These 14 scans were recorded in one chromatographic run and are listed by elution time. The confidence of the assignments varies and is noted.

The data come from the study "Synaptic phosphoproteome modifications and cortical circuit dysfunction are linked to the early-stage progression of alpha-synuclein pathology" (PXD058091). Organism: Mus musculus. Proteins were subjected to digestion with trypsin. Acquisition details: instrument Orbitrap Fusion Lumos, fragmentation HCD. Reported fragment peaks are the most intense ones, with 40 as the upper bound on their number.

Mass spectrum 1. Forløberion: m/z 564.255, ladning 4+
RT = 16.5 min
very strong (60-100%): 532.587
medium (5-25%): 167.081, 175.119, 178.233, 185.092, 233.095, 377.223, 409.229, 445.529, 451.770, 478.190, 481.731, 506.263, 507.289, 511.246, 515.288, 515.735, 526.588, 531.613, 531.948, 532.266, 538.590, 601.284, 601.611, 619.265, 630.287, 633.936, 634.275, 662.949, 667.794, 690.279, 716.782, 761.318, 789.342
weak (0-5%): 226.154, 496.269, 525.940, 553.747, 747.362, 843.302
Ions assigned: 175.119 y1, 409.229 y3, 481.731 y8++, 496.269 y4, 630.287 y11-H2O++, 662.949 y17+++, 690.279 b13++, 747.362 y6, 789.342 y14-NH3++
Best candidate: GPLS(ph)PKDSDSEVSQNHSPHR (tentative, 45%); or GPLSPKDSDS(ph)EVSQNHSPHR (speculative, 30%); or GPLSPKDS(ph)DSEVSQNHSPHR (speculative, 15%)
The peaks do not settle the modification site.
Observed mass: 2252.991 Da

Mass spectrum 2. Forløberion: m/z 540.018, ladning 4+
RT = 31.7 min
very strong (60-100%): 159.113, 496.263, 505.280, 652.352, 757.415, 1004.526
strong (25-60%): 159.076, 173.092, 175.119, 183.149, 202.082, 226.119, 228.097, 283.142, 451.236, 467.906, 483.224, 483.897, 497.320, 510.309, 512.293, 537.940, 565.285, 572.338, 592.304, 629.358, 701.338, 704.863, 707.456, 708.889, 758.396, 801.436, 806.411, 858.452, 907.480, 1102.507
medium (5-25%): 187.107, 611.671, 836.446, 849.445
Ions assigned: 159.076 b2, 159.113 int(SV-CO), 175.119 y1, 187.107 int(SV), 202.082 int(NS), 226.119 int(PQ), 228.097 b3-H2O, 283.142 y5-H3PO4++, 496.263 y4, 537.940 y14+++, 565.285 y5-H3PO4, 652.352 y12-H3PO4++, 701.338 y12++, 708.889 y13-H3PO4++, 757.415 y14-H3PO4++, 806.411 y14++, 907.480 y8-H3PO4, 1004.526 y9-H3PO4, 1102.507 y9
Best candidate: ASSVNSPLGNKPQTLS(ph)PSHR (good, 90%)
Modified residues: phosphorylation on S16
Share of listed intensity explained: 59%
Observed mass: 2156.043 Da
Stretches of unproven order: A1-S2, S3-S6, P7-L8, G9-K11, P12-S16, P17-H19

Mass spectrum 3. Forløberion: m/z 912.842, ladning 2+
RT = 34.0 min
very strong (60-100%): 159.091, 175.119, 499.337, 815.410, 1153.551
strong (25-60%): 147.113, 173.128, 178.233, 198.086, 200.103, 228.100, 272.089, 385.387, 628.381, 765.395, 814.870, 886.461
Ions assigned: 147.113 y1, 159.091 immonium W, 272.089 b3-H3PO4, 499.337 y4, 628.381 y5, 886.461 y7
Best candidate: SS(ph)DWS(ph)SEEEEPVRK (speculative, 20%); or S(ph)SDWS(ph)SEEEEPVRK (speculative, 20%); or S(ph)SDWSS(ph)EEEEPVRK (speculative, 15%); or SS(ph)DWSS(ph)EEEEPVRK (speculative, 15%)
The peaks do not settle the modification site.
Observed mass: 1823.669 Da

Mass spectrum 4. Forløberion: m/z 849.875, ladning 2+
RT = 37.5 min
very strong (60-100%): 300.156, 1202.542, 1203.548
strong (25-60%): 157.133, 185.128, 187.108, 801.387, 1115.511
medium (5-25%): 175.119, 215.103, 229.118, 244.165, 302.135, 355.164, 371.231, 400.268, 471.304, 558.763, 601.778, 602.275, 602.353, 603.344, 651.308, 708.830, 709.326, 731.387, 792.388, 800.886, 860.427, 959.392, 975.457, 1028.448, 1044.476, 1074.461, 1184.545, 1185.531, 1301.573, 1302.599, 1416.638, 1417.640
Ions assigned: 157.133 a2, 185.128 b2, 187.108 int(VS), 215.103 int(DV), 229.118 int(LD), 244.165 y2, 300.156 b3, 302.135 int(DVS), 400.268 y3, 471.304 y4, 601.778 y11-H3PO4++, 602.275 y11-H3PO4++ isotope, 651.308 y12-H3PO4++, 708.830 y13-H3PO4++, 709.326 y13-H3PO4++ isotope, 731.387 y6, 800.886 parent-H3PO4++, 860.427 y7, 975.457 y8, 1044.476 y9-H3PO4, 1115.511 y10-H3PO4, 1202.542 y11-H3PO4, 1203.548 y11-H3PO4 isotope, 1416.638 y13-H3PO4, 1417.640 y13-H3PO4 isotope
Best candidate: ALDVSAS(ph)DEEMARPK (firm, 98%)
Modified residues: phosphorylation on S7
Share of listed intensity explained: 80%
Observed mass: 1697.735 Da
Stretches of unproven order: A1-L2, V4-S7, E10-M11, P14-K15

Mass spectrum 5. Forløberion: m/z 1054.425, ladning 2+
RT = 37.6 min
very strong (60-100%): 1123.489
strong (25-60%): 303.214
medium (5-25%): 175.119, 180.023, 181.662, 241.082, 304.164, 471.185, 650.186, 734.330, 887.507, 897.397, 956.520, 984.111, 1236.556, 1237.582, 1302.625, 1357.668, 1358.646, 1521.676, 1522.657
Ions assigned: 175.119 y1, 304.164 y2, 471.185 b5-H2O, 734.330 y6, 897.397 y7, 1123.489 y9, 1236.556 y10, 1521.676 y13-H3PO4
Best candidate: SSGQES(ph)ESIPEYTAEEER (speculative, 35%); or SSGQESES(ph)IPEYTAEEER (speculative, 25%); or S(ph)SGQESESIPEYTAEEER (speculative, 15%); or SS(ph)GQESESIPEYTAEEER (speculative, 15%)
The peaks do not settle the modification site.
Observed mass: 2106.835 Da

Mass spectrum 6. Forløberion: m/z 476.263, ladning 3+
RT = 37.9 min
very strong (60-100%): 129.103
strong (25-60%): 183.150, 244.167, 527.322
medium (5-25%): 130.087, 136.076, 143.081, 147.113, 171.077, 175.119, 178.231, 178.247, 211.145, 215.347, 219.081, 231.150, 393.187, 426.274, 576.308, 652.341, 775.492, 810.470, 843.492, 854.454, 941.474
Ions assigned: 129.103 y1-H2O, 130.087 y1-NH3, 147.113 y1, 244.167 y2, 426.274 y4-H3PO4, 527.322 y10-H3PO4++, 576.308 y10++, 652.341 y5, 843.492 y8-H3PO4, 854.454 y7, 941.474 y8
Best candidate: KFPISTTKIS(ph)PK (good, 95%)
Modified residues: phosphorylation on S10
Share of listed intensity explained: 62%
Observed mass: 1425.767 Da
Stretches of unproven order: K1-F2, P3-I4, K8-S10

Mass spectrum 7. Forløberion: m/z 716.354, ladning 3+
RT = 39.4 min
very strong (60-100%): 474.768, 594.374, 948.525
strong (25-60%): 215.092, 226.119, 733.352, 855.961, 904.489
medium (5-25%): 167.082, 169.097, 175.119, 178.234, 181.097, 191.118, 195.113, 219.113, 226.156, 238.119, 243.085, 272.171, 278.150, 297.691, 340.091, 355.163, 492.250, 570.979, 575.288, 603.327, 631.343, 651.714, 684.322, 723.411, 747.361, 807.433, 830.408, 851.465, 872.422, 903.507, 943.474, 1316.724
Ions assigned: 169.097 int(PA), 175.119 y1, 195.113 int(PP), 226.119 int(PQ), 226.156 int(PK), 272.171 y2, 297.691 y5++, 340.091 b3, 355.163 int(PQE), 474.768 y8++, 594.374 y5, 603.327 y17+++, 723.411 y6, 733.352 b8-H3PO4, 807.433 y15++, 830.408 b9-H3PO4, 851.465 y7, 855.961 y16++, 904.489 y17++, 948.525 y8, 1316.724 y12
Best candidate: S(ph)ATPPPAEPASLPQEPPKPR (tentative, 55%); or SAT(ph)PPPAEPASLPQEPPKPR (speculative, 35%)
The peaks do not settle the modification site.
Observed mass: 2146.040 Da

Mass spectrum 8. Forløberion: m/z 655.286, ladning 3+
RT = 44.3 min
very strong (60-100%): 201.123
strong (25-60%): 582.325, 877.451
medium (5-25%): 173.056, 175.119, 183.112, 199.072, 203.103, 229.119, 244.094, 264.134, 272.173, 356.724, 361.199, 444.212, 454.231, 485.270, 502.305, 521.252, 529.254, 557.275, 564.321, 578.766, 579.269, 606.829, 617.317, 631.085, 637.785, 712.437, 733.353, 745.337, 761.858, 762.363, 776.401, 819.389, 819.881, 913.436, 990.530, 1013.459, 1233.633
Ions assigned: 173.056 int(DG), 201.123 a2, 229.119 b2, 244.094 int(DQ), 485.270 y5, 564.321 y6-H2O, 582.325 y6, 617.317 y12++, 733.353 y14-H3PO4++, 761.858 y15-H3PO4++, 762.363 y15-H3PO4++ isotope, 776.401 y8, 819.389 y16-H3PO4++, 877.451 y9, 990.530 y10, 1233.633 y12
Best candidate: DLDGS(ph)YDQLTGHPPGPSK (firm, 98%)
Modified residues: phosphorylation on S5
Share of listed intensity explained: 55%
Observed mass: 1962.836 Da
Stretches of unproven order: D1-L2, D3-Y6, D7-Q8, G11-H12, P14-K18

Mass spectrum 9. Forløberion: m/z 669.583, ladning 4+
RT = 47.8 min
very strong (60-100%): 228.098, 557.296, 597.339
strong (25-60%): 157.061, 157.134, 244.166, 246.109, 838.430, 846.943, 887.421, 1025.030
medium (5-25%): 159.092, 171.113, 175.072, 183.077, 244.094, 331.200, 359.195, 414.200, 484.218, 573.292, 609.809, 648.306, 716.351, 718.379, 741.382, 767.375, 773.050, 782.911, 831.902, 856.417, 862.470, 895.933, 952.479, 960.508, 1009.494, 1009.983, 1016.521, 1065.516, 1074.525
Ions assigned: 157.061 b2-H2O, 171.113 int(IG), 175.072 b2, 228.098 b3-H2O, 244.094 int(EN), 246.109 b3, 331.200 a4, 359.195 b4, 414.200 int(GIEN), 597.339 y6, 716.351 y18+++, 767.375 y13++, 773.050 y20+++, 782.911 y14-H3PO4++, 831.902 y14++, 846.943 y15-H3PO4++, 887.421 y15-NH3++, 895.933 y15++, 952.479 y16++, 960.508 y17-H3PO4++, 1009.494 y17++, 1025.030 y18-H3PO4++, 1065.516 y18-NH3++
Best candidate: SSAIGIENIQEVQEKRES(ph)PPAGQK (good, 90%)
Modified residues: phosphorylation on S18
Share of listed intensity explained: 62%
Observed mass: 2674.303 Da
Stretches of unproven order: G5-I6, V12-S18, P19-K24

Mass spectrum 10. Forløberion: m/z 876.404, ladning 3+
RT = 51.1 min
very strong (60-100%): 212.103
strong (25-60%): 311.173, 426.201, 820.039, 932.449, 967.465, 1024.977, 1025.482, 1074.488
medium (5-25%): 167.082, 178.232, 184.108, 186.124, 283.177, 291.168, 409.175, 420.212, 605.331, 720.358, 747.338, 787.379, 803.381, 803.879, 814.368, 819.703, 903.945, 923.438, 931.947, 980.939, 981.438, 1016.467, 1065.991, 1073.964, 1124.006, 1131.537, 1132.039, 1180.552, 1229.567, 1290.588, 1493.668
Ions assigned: 186.124 y2-H2O, 291.168 y3, 311.173 int(VPN), 420.212 y4, 426.201 int(PNVD), 605.331 y6, 720.358 y7, 803.381 y15-H3PO4++, 803.879 y15-H3PO4++ isotope, 819.703 y23+++, 820.039 y23+++ isotope, 931.947 y18-H3PO4++, 932.449 y18-H3PO4++ isotope, 967.465 y19-H3PO4++, 980.939 y18++, 981.438 y18++ isotope, 1016.467 y19++, 1024.977 y20-H3PO4++, 1025.482 y20-H3PO4++ isotope, 1073.964 y20++, 1131.537 y22-H3PO4++, 1132.039 y22-H3PO4++ isotope, 1290.588 y12-H3PO4
Best candidate: AVPNVDAGSIISDTERS(ph)DDGKESGK (tentative, 55%); or AVPNVDAGSIISDT(ph)ERSDDGKESGK (speculative, 20%); or AVPNVDAGSIIS(ph)DTERSDDGKESGK (speculative, 20%)
The peaks do not settle the modification site.
Observed mass: 2626.190 Da

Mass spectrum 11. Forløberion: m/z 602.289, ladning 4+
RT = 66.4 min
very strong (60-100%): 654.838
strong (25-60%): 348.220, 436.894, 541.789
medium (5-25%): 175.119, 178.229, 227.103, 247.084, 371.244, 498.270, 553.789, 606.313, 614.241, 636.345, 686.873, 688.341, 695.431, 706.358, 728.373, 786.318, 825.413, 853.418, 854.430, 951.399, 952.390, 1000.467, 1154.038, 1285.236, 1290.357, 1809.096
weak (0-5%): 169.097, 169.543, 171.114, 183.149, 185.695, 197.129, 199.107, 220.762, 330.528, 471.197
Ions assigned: 169.097 int(PA), 175.119 y1, 197.129 int(PV), 199.107 int(PE-CO), 227.103 int(PE), 348.220 y6++, 371.244 y3, 436.894 y12+++, 498.270 y9++, 541.789 y10++, 606.313 y11++, 614.241 int(PESGQD), 654.838 y12++, 695.431 y6, 706.358 b7-H3PO4, 728.373 y13++, 786.318 b7-H2O, 853.418 b8-H3PO4, 951.399 b8
Best candidate: ALS(ph)HDSIFFPESGQDPARPVR (tentative, 60%); or ALSHDS(ph)IFFPESGQDPARPVR (speculative, 30%)
The peaks do not settle the modification site.
Observed mass: 2405.127 Da

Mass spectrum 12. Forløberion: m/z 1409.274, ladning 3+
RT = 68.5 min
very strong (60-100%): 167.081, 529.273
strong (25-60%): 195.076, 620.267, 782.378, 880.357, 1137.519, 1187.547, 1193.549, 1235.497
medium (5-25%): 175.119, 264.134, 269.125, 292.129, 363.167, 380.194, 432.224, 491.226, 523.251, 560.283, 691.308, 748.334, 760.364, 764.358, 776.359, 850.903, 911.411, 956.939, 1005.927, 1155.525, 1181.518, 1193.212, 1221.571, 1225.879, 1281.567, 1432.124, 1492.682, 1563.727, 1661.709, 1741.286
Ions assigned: 175.119 y1, 269.125 b3-H2O, 292.129 int(AGY), 432.224 y3, 523.251 int(PPAQE), 529.273 y4, 782.378 y7-H3PO4, 850.903 y15-H3PO4++, 880.357 y7, 956.939 y17-H3PO4++, 1005.927 y17++, 1137.519 y10-H3PO4, 1235.497 y10, 1492.682 y27-H3PO4++, 1563.727 y14-H3PO4, 1661.709 y14
Best candidate: ASQPS(ph)PPAQEAGYSTLAQSYTPDHPSELPEEPSS(ph)PQER (tentative, 50%); or ASQPS(ph)PPAQEAGYSTLAQSYTPDHPSELPEEPS(ph)SPQER (speculative, 15%); or AS(ph)QPSPPAQEAGYSTLAQSYTPDHPSELPEEPSS(ph)PQER (speculative, 10%)
The peaks do not settle the modification site.
Observed mass: 4224.800 Da

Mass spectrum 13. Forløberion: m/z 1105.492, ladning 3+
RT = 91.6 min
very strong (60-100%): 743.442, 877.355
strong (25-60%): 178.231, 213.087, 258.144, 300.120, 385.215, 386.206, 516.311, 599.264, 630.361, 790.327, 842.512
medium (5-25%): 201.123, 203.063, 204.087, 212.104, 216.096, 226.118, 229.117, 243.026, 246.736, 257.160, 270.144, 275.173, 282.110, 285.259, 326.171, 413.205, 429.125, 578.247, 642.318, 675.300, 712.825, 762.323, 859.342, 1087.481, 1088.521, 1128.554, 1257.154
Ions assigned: 201.123 int(DL-CO), 213.087 int(PD), 229.117 int(DL), 257.160 y2-H2O, 258.144 y2-NH3, 275.173 y2, 282.110 b3-H2O, 300.120 b3, 326.171 int(PDL), 386.206 y3-NH3, 413.205 b4, 516.311 y4, 599.264 b6, 630.361 y5, 675.300 int(PDLGEY), 743.442 y6, 762.323 b7, 842.512 y7, 859.342 b8-H2O, 877.355 b8, 1087.481 b10
Best candidate: SPDLGEYDPLTQADSDES(ph)EDDLVLNLQQK (tentative, 60%); or SPDLGEYDPLTQADS(ph)DESEDDLVLNLQQK (speculative, 20%); or SPDLGEYDPLT(ph)QADSDESEDDLVLNLQQK (speculative, 10%)
The peaks do not settle the modification site.
Observed mass: 3313.454 Da

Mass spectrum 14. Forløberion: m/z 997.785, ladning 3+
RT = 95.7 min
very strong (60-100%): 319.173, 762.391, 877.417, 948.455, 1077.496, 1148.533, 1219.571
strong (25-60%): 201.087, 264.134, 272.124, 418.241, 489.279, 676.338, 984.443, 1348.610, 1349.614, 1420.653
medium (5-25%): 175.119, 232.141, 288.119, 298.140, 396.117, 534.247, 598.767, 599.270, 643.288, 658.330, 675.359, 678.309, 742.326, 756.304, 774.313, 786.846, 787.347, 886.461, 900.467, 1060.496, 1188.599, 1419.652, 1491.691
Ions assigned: 175.119 y1, 201.087 int(EA), 232.141 y2, 272.124 int(EAA), 288.119 int(EAS), 298.140 b3-H3PO4, 319.173 y3, 396.117 b3, 418.241 y4, 489.279 y5, 658.330 y6-NH3, 675.359 y6, 676.338 b7-H3PO4, 756.304 b7-H2O, 762.391 y7, 774.313 b7, 877.417 y8, 886.461 b9-H3PO4, 948.455 y9, 984.443 b9, 1077.496 y10, 1148.533 y11, 1219.571 y12, 1348.610 y13, 1349.614 y13 isotope, 1419.652 y14, 1420.653 y14 isotope
Best candidate: LDS(ph)PPPSPITEASEAAEAAEADSWAVSGR (good, 95%)
Modified residues: phosphorylation on S3
Share of listed intensity explained: 83%
Observed mass: 2990.333 Da
Stretches of unproven order: L1-S3, P4-S7, P8-I9, T10-A15